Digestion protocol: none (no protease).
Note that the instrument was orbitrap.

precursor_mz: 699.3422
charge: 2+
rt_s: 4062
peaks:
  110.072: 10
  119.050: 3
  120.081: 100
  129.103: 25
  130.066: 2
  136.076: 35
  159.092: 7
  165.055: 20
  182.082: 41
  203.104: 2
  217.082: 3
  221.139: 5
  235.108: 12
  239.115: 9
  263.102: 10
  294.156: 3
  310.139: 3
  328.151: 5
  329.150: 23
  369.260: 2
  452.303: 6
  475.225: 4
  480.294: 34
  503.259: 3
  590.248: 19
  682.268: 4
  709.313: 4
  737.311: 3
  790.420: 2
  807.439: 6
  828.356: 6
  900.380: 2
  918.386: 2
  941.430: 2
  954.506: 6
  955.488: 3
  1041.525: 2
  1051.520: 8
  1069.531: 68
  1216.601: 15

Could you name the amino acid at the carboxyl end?
Y, tyrosine.

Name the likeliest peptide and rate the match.
1. KITHPTEFDFY, 0.99

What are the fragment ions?
y_1: 182.082
y_2: 329.150
y_7: 918.386
b_4: 480.294
b_7: 807.439
b_8: 954.506
b_9: 1069.531
b_10: 1216.601
y_7-H2O: 900.380
b_9-H2O: 1051.520
int FD-CO: 235.108
int TH: 239.115
int FD: 263.102
int PTE-H2O: 310.139
int PTE: 328.151
int PTEFD: 590.248
int PTEFDF: 737.311
Imm-H: 110.072
Imm-F: 120.081
Imm-Y: 136.076

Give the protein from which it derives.
Protein argonaute-2 (AGO2, Q9UKV8), residues 739 to 749.

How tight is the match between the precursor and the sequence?
The theoretical value, m/z 699.3404, yields a relative error of +2.5 ppm.

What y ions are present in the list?
y1, y2 and y7.